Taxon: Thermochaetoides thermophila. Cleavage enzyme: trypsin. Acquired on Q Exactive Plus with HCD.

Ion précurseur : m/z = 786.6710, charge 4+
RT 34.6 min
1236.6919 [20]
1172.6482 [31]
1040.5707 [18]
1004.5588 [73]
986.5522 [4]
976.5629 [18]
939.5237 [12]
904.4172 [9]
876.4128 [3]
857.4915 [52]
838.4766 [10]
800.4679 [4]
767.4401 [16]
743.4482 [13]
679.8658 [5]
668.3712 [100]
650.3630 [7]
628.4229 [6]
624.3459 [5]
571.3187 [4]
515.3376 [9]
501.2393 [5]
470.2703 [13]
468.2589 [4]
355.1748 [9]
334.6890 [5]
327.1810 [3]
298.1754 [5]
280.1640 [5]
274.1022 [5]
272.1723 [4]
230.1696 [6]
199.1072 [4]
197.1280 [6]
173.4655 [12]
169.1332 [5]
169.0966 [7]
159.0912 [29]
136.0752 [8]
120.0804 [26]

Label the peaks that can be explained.
272.17 = y2 +PR | 470.27 = y4 +PT | 571.32 = y5 +T | 668.37 = y6 +P | 334.69 = y6++ | 767.44 = y7 +V | 838.48 = y8 +A | 939.52 = y9 +T | 1040.57 = y10 +T | 1236.69 = y12 +PV | 515.34 = b3 +[TMT6plex]-VSV | 628.42 = b4 +L | 743.45 = b5 +D | 800.47 = b6 +G | 857.49 = b7 +G | 1004.56 = b8 +F | 1172.65 = b10 +PA | 650.36 = y6-H2O | 986.55 = b8-H2O | 976.56 = a8 | 169.10 = internal-PA | 169.13 = internal-PV-CO | 197.13 = internal-PV | 199.11 = internal-PT | 274.10 = internal-SEG | 280.16 = internal-PVT-H2O | 298.18 = internal-PVT | 355.17 = internal-PAW | 468.26 = internal-PAWL | 120.08 = immonium F | 136.08 = immonium Y | 159.09 = immonium W | 230.17 = tag ion

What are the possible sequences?
* [TMT6plex]-VSVLDGGFPAWLSEGYPVTTAVPTPTPR [near certain, 99%]

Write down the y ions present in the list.
y2, y4, y5, y6, y7, y8, y9, y10 and y12.

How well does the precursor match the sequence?
That is an error of +0.2 ppm, since the calculated m/z is 786.6708.

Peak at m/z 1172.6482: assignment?
Ion: b10. m/z: 1172.6482. Corresponds to the first 10 residues (VSVLDGGFPA), charge 1+.